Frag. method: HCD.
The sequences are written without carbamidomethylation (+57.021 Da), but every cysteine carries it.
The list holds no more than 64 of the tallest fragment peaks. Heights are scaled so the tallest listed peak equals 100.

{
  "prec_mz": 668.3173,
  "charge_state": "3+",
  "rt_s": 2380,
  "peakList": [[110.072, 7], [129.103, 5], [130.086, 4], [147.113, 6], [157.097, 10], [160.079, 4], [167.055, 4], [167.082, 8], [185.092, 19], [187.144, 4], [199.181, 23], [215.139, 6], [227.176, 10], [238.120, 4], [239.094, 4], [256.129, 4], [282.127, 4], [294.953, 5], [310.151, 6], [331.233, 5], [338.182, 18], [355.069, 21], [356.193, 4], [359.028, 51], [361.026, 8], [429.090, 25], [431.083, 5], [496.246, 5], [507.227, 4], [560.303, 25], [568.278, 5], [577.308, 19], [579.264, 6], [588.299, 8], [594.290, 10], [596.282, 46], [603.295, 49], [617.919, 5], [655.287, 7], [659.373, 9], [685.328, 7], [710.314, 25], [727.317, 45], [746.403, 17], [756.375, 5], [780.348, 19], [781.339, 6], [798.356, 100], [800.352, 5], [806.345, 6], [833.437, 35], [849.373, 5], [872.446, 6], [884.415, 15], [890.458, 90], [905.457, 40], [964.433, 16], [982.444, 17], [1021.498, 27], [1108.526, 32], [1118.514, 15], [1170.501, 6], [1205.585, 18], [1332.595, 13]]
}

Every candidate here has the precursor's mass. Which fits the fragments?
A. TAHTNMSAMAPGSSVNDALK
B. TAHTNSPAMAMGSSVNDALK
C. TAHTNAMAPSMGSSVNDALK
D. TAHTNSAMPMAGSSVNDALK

C

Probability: 0.99
Identified fragments: 110.07 imm(H); 129.10 y1-H2O; 130.09 y1-NH3; 147.11 y1; 157.10 int(PS-CO); 167.08 int(PS-H2O); 185.09 int(PS); 238.12 int(APS-H2O); 256.13 int(APS); 310.15 b3; 331.23 y3; 507.23 b5-H2O; 560.30 y5; 594.29 y12-H2O++; 596.28 b6; 603.30 y12++; 659.37 y6; 727.32 b7; 746.40 y7; 780.35 b8-H2O; 798.36 b8; 833.44 y8; 872.45 y9-H2O; 890.46 y9; 964.43 b10-H2O; 982.44 b10; 1021.50 y10; 1108.53 y11; 1170.50 b12; 1205.59 y12